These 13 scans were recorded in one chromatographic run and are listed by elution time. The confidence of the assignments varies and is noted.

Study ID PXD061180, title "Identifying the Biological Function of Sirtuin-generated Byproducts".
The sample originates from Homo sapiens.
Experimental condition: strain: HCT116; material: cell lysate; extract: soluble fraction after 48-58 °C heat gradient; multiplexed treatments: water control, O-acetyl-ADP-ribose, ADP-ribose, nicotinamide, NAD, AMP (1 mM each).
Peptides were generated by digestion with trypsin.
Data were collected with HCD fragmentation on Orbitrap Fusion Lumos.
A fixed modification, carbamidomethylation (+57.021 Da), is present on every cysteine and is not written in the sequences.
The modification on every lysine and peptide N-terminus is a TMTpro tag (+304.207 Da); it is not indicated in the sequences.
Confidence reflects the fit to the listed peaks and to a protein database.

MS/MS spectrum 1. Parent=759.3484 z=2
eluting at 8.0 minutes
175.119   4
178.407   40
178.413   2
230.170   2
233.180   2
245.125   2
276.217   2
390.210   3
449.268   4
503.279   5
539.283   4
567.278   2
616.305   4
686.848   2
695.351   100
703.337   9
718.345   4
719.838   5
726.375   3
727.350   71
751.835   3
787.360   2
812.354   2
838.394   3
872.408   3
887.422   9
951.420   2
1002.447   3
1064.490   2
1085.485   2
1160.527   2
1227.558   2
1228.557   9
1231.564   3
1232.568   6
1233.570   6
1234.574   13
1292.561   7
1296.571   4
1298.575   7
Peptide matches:
- M[Oxidation]DM[Oxidation]TSPEQSR: very likely, 90%
Ion assignments: [(175.119, "y1+"), (245.125, "y2-NH3+"), (390.210, "y3+"), (503.279, "b2-CH4SO+"), (539.283, "a2+"), (567.278, "b2+"), (616.305, "y5+"), (703.337, "y6+"), (727.350, "precursor-CH4SO++"), (787.360, "y7-NH3+"), (838.394, "b5-CH4SO+"), (887.422, "y8-CH4SO+"), (951.420, "y8+"), (1002.447, "y9-CH4SO+"), (1064.490, "b7-CH4SO+")]

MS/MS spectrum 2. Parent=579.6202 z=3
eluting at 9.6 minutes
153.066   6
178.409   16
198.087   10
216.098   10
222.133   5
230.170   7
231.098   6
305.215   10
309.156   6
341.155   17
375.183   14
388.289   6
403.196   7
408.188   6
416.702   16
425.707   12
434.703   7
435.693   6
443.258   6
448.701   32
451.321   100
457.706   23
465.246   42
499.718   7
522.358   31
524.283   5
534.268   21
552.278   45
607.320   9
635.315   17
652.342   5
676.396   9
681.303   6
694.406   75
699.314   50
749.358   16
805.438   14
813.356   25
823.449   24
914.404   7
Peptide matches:
- CSM[Oxidation]NTEDGAK: near certain, 99%
Ion assignments: [(198.087, "internal NT-H2O"), (216.098, "internal NT"), (231.098, "internal TE"), (305.215, "whole tag"), (451.321, "y1+"), (465.246, "b1+"), (522.358, "y2+"), (524.283, "a2+"), (534.268, "b2-H2O+"), (552.278, "b2+"), (635.315, "b3-CH4SO+"), (676.396, "y4-H2O+"), (681.303, "b3-H2O+"), (694.406, "y4+"), (699.314, "b3+"), (749.358, "b4-CH4SO+"), (805.438, "y5-H2O+"), (813.356, "b4+"), (823.449, "y5+"), (914.404, "b5+")]

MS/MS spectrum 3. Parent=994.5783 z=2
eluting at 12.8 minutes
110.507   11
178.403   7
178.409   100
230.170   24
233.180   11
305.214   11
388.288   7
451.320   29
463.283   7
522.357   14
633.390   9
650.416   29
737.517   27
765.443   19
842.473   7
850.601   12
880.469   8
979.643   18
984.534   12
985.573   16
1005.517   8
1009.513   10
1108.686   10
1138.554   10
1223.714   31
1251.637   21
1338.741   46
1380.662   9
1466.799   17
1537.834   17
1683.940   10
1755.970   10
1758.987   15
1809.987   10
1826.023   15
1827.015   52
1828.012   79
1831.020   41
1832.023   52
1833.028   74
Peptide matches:
- KLEEDDQAK: near certain, 99%
Ion assignments: [(305.214, "whole tag"), (451.320, "y1+"), (522.357, "y2+"), (633.390, "y3-NH3+"), (650.416, "y3+"), (737.517, "b1+"), (765.443, "y4+"), (850.601, "b2+"), (880.469, "y5+"), (979.643, "b3+"), (985.573, "precursor-H2O++"), (1009.513, "y6+"), (1108.686, "b4+"), (1138.554, "y7+"), (1223.714, "b5+"), (1251.637, "y8+"), (1338.741, "b6+"), (1466.799, "b7+"), (1537.834, "b8+")]

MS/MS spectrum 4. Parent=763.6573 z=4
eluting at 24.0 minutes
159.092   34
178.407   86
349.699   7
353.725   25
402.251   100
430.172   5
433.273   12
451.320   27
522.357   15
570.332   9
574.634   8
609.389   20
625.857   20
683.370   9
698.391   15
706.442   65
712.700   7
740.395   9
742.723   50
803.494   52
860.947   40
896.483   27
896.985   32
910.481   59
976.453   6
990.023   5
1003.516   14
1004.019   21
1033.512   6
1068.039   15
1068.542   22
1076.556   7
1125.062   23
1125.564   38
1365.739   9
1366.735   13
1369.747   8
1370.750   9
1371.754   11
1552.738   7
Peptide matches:
- QHQPCRPIGTPSGVWENPPSAK: near certain, 99%
Ion assignments: [(159.092, "imm. W"), (349.699, "b3++"), (353.725, "y4++"), (402.251, "y5++"), (430.172, "internal WEN"), (433.273, "b1+"), (451.320, "y1+"), (522.357, "y2+"), (570.332, "b2+"), (609.389, "y3+"), (698.391, "b3+"), (706.442, "y4+"), (740.395, "b10++"), (803.494, "y5+"), (860.947, "b13++"), (910.481, "b14++"), (1003.516, "b15++"), (1004.019, "b15++ isotope"), (1068.039, "b16++"), (1068.542, "b16++ isotope"), (1125.062, "b17++"), (1125.564, "b17++ isotope"), (1370.750, "y10-H2O+"), (1371.754, "y10-H2O+ isotope")]

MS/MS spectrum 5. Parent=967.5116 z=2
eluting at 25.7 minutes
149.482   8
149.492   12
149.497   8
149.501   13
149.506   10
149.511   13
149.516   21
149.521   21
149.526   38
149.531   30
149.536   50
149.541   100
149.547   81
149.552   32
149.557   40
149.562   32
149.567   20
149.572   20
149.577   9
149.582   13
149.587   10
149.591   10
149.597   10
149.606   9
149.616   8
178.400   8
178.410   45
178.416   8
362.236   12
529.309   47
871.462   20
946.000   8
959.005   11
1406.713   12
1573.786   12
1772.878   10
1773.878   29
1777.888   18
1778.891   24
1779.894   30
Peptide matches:
- GPTSTSIDNIDGTPVR: toss-up, 60%
- anything else: toss-up, 40%
Ion assignments: [(362.236, "b1+"), (529.309, "y5+"), (871.462, "y8+"), (959.005, "precursor-NH3++")]

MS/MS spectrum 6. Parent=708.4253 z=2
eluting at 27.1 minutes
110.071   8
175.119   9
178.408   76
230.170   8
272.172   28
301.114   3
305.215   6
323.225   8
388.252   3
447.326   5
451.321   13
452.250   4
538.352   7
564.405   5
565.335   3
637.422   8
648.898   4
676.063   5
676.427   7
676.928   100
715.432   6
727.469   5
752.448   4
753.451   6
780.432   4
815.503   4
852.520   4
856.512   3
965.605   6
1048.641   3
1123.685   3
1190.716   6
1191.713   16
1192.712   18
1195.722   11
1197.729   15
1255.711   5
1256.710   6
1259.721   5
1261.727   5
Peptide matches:
- M[Oxidation]IVDVSK: very likely, 90%
Ion assignments: [(305.215, "whole tag"), (451.321, "y1+"), (452.250, "b1+"), (538.352, "y2+"), (565.335, "b2+"), (637.422, "y3+"), (676.427, "precursor-CH4SO++"), (715.432, "b4-CH4SO+"), (752.448, "y4+")]

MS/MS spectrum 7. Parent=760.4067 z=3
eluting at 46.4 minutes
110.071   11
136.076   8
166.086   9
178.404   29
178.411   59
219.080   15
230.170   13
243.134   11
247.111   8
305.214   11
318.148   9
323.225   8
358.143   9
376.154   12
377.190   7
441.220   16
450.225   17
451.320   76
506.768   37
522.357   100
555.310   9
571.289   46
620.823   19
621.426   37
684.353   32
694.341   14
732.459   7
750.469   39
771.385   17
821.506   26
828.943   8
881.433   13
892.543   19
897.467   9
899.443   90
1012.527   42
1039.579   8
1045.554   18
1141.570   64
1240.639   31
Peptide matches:
- SYESQIEVM[Oxidation]AAEVAK: near certain, 99%
Ion assignments: [(136.076, "imm. Y"), (219.080, "internal M[Oxidation]A"), (243.134, "internal IE"), (247.111, "internal VM[Oxidation]"), (305.214, "whole tag"), (318.148, "internal VM[Oxidation]A"), (358.143, "internal EVM[Oxidation]-H2O"), (376.154, "internal EVM[Oxidation]"), (451.320, "y1+"), (522.357, "y2+"), (555.310, "b2+"), (621.426, "y3+"), (684.353, "b3+"), (732.459, "y4-H2O+"), (750.469, "y4+"), (771.385, "b4+"), (821.506, "y5+"), (881.433, "b5-H2O+"), (892.543, "y6+"), (899.443, "b5+"), (1012.527, "b6+"), (1039.579, "y7+"), (1141.570, "b7+"), (1240.639, "b8+")]

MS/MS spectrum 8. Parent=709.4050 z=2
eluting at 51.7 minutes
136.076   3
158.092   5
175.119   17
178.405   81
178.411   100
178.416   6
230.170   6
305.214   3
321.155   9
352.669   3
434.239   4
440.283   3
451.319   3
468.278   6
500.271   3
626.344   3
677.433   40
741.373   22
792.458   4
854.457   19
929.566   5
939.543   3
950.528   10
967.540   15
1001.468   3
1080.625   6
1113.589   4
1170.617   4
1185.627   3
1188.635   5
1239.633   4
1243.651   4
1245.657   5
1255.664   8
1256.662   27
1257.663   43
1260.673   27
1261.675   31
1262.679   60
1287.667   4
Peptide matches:
- YGTDLLLYR: near certain, 99%
Ion assignments: [(136.076, "imm. Y"), (158.092, "y1-NH3+"), (175.119, "y1+"), (305.214, "whole tag"), (321.155, "y2-NH3+"), (434.239, "y3-NH3+"), (440.283, "a1+"), (468.278, "b1+"), (626.344, "b3+"), (677.433, "y5+"), (741.373, "b4+"), (792.458, "y6+"), (854.457, "b5+"), (939.543, "a6+"), (950.528, "y8+"), (967.540, "b6+"), (1080.625, "b7+")]

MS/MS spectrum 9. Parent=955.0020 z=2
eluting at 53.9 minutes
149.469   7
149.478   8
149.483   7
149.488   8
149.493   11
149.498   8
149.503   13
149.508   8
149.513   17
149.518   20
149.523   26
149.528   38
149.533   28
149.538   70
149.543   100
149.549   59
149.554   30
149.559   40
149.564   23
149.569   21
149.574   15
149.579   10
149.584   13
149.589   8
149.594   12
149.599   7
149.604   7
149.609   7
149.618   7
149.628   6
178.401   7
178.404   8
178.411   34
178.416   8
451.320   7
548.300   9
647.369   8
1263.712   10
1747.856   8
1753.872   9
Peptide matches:
- ALEMSCAIQNQLAR: toss-up, 60%
- anything else: toss-up, 40%
Ion assignments: none made

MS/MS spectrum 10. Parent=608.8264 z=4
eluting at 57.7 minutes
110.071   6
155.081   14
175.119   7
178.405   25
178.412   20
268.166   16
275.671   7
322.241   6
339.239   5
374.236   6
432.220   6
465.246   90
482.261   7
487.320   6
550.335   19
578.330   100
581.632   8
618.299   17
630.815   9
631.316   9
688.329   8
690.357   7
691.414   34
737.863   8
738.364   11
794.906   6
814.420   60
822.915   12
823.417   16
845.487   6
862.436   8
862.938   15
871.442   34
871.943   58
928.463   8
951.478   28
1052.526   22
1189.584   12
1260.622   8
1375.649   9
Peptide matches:
- CILPGLVDAHTHPVWAGER: near certain, 99%
Ion assignments: [(110.071, "imm. H"), (155.081, "internal PG"), (175.119, "y1+"), (268.166, "internal LPG"), (432.220, "y4+"), (465.246, "b1+"), (482.261, "internal PGLVD"), (550.335, "a2+"), (578.330, "b2+"), (618.299, "y5+"), (630.815, "y11++"), (631.316, "y11++ isotope"), (688.329, "y12++"), (691.414, "b3+"), (737.863, "y13++"), (738.364, "y13++ isotope"), (814.420, "y7+"), (822.915, "y15++"), (823.417, "y15++ isotope"), (845.487, "b5+"), (862.436, "y16-H2O++"), (862.938, "y16-H2O++ isotope"), (871.442, "y16++"), (871.943, "y16++ isotope"), (951.478, "y8+"), (1052.526, "y9+"), (1189.584, "y10+"), (1260.622, "y11+"), (1375.649, "y12+")]

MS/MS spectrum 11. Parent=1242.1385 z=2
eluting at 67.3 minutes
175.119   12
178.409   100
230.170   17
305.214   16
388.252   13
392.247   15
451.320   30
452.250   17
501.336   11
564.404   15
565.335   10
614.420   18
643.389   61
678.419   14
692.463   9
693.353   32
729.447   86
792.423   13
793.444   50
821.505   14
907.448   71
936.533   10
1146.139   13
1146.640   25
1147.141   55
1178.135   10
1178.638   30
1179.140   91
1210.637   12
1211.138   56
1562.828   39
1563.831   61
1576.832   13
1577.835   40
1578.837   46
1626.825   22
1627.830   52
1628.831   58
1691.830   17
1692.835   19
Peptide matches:
- SWDVDPGVCNLDEQLK: near certain, 99%
Ion assignments: [(305.214, "whole tag"), (392.247, "b1+"), (451.320, "y1+"), (564.404, "y2+"), (692.463, "y3+"), (693.353, "b3+"), (792.423, "b4+"), (821.505, "y4+"), (907.448, "b5+"), (936.533, "y5+"), (1146.640, "y7-NH3+"), (1576.832, "y11+")]

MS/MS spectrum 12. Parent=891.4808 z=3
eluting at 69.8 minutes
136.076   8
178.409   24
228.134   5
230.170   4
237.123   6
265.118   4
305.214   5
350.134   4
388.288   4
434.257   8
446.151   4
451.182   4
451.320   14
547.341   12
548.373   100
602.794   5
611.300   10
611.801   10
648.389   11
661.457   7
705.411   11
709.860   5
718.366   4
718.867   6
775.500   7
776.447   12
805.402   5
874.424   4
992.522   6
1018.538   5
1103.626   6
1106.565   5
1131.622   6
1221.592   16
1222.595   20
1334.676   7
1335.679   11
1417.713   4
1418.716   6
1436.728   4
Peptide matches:
- EITQDTNDITYADLNLPK: near certain, 99%
Ion assignments: [(136.076, "imm. Y"), (228.134, "internal LN"), (237.123, "internal TY-CO"), (265.118, "internal TY"), (305.214, "whole tag"), (350.134, "internal YAD"), (434.257, "b1+"), (446.151, "internal DTND"), (451.182, "internal TYAD"), (451.320, "y1+"), (547.341, "b2+"), (548.373, "y2+"), (648.389, "b3+"), (661.457, "y3+"), (775.500, "y4+"), (776.447, "b4+"), (992.522, "b6+"), (1106.565, "b7+"), (1221.592, "b8+"), (1222.595, "b8+ isotope"), (1334.676, "b9+"), (1417.713, "b10-H2O+"), (1418.716, "b10-H2O+ isotope")]

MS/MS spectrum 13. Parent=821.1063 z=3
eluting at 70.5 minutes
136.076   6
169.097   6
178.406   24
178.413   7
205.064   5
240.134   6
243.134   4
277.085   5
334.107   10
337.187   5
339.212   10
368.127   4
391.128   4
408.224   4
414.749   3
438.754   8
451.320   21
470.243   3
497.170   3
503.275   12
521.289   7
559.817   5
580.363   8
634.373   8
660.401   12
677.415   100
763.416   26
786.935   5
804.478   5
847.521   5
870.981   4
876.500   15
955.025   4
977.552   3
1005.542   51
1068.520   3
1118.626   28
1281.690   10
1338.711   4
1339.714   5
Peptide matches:
- TDIELEIYGM[Oxidation]EGIPEK: near certain, 99%
Ion assignments: [(136.076, "imm. Y"), (205.064, "internal GM[Oxidation]"), (243.134, "internal IE"), (277.085, "internal M[Oxidation]E"), (334.107, "internal GM[Oxidation]E"), (339.212, "y3++"), (368.127, "internal YGM[Oxidation]"), (391.128, "internal GM[Oxidation]EG"), (451.320, "y1+"), (497.170, "internal YGM[Oxidation]E"), (503.275, "b2-H2O+"), (521.289, "b2+"), (580.363, "y2+"), (634.373, "b3+"), (677.415, "y3+"), (763.416, "b4+"), (847.521, "y5+"), (876.500, "b5+"), (977.552, "a6+"), (1005.542, "b6+"), (1118.626, "b7+"), (1281.690, "b8+"), (1338.711, "b9+"), (1339.714, "b9+ isotope")]